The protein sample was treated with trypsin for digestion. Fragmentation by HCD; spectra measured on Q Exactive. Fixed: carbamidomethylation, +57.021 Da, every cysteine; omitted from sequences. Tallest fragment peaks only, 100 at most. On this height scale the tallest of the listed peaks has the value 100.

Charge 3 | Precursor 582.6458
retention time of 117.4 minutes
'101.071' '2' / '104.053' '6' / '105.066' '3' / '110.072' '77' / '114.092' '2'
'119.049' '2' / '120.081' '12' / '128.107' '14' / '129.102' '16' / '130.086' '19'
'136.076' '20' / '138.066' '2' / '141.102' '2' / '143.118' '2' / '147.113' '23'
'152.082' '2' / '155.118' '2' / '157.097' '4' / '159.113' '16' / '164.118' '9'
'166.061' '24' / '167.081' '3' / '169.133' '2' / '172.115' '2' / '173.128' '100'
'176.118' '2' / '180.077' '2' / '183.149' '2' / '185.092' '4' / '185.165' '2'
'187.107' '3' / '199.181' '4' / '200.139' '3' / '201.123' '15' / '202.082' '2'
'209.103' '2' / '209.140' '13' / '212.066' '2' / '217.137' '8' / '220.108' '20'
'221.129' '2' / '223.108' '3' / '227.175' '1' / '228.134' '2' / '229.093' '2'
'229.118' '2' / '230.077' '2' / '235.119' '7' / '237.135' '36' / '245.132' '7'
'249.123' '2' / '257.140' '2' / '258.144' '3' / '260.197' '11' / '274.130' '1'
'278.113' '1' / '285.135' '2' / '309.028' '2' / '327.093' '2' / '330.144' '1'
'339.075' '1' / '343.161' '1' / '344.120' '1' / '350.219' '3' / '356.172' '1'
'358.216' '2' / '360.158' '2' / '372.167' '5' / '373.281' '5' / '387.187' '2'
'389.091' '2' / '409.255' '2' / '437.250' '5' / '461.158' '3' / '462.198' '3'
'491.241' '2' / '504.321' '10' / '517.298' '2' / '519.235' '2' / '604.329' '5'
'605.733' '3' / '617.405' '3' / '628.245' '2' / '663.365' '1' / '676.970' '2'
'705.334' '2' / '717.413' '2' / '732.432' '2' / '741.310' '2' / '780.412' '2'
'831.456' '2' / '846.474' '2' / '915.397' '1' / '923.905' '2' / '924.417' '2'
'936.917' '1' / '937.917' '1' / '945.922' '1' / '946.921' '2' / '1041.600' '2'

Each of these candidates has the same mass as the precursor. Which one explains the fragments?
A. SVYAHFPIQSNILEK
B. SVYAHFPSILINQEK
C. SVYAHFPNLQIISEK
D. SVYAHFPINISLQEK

D

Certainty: 99%
Peak assignments:
101.071: immonium Q
110.072: immonium H
120.081: immonium F
129.102: y1-18
130.086: y1-17
136.076: immonium Y
147.113: y1
159.113: a2
187.107: b2
258.144: y2-18
356.172: internal AHF
372.167: internal YAH
387.187: y3-17
517.298: y4
519.235: internal YAHF
604.329: y5
663.365: y11^2+
705.334: b6
717.413: y6
780.412: y13^2+
831.456: y7
1041.600: y9